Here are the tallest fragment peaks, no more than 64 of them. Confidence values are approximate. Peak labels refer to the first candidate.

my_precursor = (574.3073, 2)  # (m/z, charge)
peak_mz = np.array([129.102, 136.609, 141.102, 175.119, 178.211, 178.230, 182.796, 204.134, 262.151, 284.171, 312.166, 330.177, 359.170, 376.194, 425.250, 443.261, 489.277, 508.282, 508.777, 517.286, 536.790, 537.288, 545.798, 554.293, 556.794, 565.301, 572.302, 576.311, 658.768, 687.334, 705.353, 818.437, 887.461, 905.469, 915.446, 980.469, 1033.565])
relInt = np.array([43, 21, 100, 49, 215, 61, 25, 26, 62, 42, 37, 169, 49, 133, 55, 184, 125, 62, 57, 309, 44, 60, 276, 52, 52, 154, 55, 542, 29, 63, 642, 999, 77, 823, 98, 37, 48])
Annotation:
175.119,y1
262.151,y2
376.194,y3
489.277,y4
576.311,y5
705.353,y6
818.437,y7
905.469,y8
330.177,b2
443.261,b3
572.302,b4
359.170,y3-NH3
887.461,y8-H2O
312.166,b2-H2O
425.250,b3-H2O
554.293,b4-H2O
565.301,parent-H2O 2+
Possible peptides:
1. K(gg)SLESINSR (confident)
PTMs: a diglycine remnant of ubiquitin on K1; Chemical formula: C46H82N16O18; Explained intensity: 72%; Backbone bonds with an ion: 8 of 8; Protein: Large ribosomal subunit protein eL30 (RPL30, P62888); Neutral mass: 1146.600 Da

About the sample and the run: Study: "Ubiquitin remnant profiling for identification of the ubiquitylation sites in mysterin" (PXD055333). Sample: Homo sapiens. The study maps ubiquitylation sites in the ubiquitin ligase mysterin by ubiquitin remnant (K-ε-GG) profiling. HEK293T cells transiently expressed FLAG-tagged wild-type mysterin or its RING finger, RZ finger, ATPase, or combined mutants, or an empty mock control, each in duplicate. Recorded for this sample: strain: HEK293T; material: cells; extract: K-ε-GG ubiquitin remnant peptide enrichment. Digestion of the proteins employed trypsin. Spectra from Orbitrap Fusion Lumos, fragmentation method HCD.